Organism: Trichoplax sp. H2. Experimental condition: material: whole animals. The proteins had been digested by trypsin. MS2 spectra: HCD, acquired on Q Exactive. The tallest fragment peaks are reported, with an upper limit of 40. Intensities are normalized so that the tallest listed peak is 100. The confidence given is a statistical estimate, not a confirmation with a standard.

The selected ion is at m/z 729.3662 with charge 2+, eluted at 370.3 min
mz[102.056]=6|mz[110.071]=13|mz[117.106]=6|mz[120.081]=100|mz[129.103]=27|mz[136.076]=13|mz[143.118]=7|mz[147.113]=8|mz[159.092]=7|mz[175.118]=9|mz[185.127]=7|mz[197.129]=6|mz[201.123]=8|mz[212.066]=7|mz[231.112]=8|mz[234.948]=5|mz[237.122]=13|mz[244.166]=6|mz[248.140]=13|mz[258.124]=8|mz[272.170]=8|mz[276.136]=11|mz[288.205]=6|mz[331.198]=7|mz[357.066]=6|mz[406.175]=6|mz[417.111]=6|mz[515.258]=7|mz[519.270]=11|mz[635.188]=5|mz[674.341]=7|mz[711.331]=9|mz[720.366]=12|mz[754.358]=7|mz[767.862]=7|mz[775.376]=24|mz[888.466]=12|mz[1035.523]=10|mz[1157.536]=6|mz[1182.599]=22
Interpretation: QFFFLTLDDSPK, high
Modifications: none | Intensity explained: 59% | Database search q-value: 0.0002 | From protein: Angiotensin-converting enzyme (TRIADDRAFT_37492, B3RUA8) | Observed mass: 1456.718 Da
Labelled peaks: 120.08 is imm(F); 129.10 is y1-H2O; 147.11 is y1; 244.17 is y2; 248.14 is a2; 258.12 is b2-H2O; 276.14 is b2; 331.20 is y3; 406.18 is b3-NH3; 674.34 is y6; 720.37 is precursor-H2O++; 775.38 is y7; 888.47 is y8; 1035.52 is y9; 1182.60 is y10